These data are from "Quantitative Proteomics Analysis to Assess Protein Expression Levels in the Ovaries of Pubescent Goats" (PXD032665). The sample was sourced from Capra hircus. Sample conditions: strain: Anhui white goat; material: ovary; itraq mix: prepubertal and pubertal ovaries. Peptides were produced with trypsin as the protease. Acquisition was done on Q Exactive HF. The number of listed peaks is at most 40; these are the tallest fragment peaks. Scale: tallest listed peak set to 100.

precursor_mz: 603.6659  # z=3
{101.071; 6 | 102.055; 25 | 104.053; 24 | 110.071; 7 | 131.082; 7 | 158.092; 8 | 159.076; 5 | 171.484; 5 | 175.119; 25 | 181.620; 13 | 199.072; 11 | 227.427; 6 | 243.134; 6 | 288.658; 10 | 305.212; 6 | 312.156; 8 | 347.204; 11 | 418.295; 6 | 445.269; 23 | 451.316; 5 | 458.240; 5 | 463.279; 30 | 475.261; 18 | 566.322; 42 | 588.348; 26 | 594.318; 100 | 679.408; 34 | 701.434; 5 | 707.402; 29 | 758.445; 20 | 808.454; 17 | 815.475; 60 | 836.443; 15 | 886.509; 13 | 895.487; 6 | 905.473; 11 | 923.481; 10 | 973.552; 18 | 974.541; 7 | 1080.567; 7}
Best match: no confident match
Observed mass: 1807.976 Da